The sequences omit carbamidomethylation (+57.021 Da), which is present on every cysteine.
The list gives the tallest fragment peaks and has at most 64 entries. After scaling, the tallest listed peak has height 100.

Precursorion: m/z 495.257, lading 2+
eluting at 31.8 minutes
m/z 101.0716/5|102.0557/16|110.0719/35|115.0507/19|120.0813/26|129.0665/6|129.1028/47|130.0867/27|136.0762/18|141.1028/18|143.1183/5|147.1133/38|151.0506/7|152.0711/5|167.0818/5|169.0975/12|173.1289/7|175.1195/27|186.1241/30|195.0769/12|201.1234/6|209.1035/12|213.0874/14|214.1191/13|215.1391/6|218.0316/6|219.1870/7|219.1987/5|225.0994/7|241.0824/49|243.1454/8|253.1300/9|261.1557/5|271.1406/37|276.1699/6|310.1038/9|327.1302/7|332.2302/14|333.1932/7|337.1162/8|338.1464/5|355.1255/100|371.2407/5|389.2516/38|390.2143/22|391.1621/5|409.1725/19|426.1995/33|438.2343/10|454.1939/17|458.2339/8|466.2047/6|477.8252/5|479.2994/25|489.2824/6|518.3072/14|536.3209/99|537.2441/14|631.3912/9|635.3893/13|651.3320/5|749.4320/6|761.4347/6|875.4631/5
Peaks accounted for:
  147.1133 y(1) +K
  389.2516 y(2) +K[+114.0429]
  536.3209 y(3) +F
  635.3893 y(4) +V
  749.4320 y(5) +N
  241.0824 b(2) +[-17.0265]-QE
  355.1255 b(3) +N
  454.1939 b(4) +V
  129.1028 y(1)-H2O
  130.0867 y(1)-NH3
  371.2407 y(2)-H2O
  518.3072 y(3)-H2O
  337.1162 b(3)-H2O
  213.0874 a(2)
  327.1302 a(3)
  426.1995 a(4)
  186.1241 int(NV-CO)
  214.1191 int(NV)
  390.2143 int(FK[+114.0429])
  489.2824 int(VFK[+114.0429])
  101.0716 immonium Q
  102.0557 immonium E
  120.0813 immonium F
Peptide call: [-17.0265]-QENVFK[+114.0429]K
Estimated confidence: secure
Mods: cyclisation to pyroglutamate on the N-terminus and a diglycine remnant of ubiquitin on K6
Explained intensity: 59%
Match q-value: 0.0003
Protein: Agrin (AGRN, O00468)
Precursor neutral mass: 988.499 Da
Residues the ladder does not order: Q1-E2

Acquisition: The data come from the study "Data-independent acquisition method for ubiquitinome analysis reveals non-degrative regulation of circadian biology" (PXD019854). Sample species: Homo sapiens. Digestion protease: trypsin. Spectra were acquired by HCD fragmentation; the instrument was Q Exactive.